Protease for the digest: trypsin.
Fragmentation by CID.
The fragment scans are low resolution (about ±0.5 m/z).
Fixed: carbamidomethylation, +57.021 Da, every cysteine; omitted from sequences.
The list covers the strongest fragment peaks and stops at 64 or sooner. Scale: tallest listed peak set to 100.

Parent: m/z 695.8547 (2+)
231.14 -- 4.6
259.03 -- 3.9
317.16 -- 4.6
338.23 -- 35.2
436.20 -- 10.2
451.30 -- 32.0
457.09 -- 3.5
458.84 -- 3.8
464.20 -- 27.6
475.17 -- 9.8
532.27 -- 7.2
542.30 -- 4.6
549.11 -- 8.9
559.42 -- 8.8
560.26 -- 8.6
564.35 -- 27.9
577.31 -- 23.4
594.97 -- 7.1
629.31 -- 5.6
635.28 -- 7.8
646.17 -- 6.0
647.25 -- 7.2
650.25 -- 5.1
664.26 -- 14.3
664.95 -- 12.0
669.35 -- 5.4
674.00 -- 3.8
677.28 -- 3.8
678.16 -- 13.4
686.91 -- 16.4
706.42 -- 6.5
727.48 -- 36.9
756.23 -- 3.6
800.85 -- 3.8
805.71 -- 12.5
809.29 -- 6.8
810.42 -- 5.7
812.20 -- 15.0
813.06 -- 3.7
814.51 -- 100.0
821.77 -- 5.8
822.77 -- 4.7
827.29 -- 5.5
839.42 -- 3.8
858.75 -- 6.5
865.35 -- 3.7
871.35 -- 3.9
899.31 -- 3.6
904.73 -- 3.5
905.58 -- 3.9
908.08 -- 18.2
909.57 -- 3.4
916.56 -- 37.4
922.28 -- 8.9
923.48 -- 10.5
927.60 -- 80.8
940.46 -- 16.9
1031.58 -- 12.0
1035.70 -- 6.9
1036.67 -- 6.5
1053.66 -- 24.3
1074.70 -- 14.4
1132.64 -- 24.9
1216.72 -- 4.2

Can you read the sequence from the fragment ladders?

The uncharged mass of the precursor at m/z 695.8547 (2+) is 1389.695 Da.

Reading the y ions from the C-terminus, with water plus a proton (19.018) as the start:
y2 338.23: +319.21 = a gap that fits R + Y (order open)
y3 451.30: +113.07 = L/I
y4 564.35: +113.05 = L/I
y5 727.48: +163.13 = Y
y6 814.51: +87.03 = S
y7 927.60: +113.09 = L/I
y8 1074.70: +147.10 = F
What remains between the final y ion and the whole peptide (MH+)? 316.00 = a gap that fits C(+57.02) + R (order open)

In the b series, reading runs from the N-terminus and begins at a proton (1.007):
b? 317.16: +316.15 = a gap that fits C(+57.02) + R (order open)
b? 464.20: +147.04 = F
b? 577.31: +113.11 = L/I
b? 664.26: +86.95 = S
b? 827.29: +163.03 = Y
b? 940.46: +113.17 = L/I
b? 1053.66: +113.20 = L/I
b? 1216.72: +163.06 = Y
From the last b ion up to MH+ less water: 155.97 = R

That gives {316.15}FLSYLLYR; these steps do not settle the rest. L is written for L/I.

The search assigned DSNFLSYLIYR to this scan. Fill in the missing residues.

DSN weighs 316.102, for the gap of 316.15.
Whole peptide: calculated 1389.693 Da, measured 1389.695.

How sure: secure
What each peak is: 814.51 y6+, 927.60 y7+, 727.48 y5+, 338.23 y2+, 451.30 y3+, 564.35 y4+, 464.20 b4+, 1053.66 b9+, 577.31 b5+, 940.46 b8+, 686.91 parent-H2O++, 1074.70 y8+, 664.26 b6+, 923.48 b8-NH3+, 436.20 a4+, 559.42 b5-H2O+, 647.25 b6-NH3+, 594.97 y9++, 1035.70 b9-H2O+, 827.29 b7+, 317.16 b3+, 1216.72 b10+, 909.57 y7-H2O+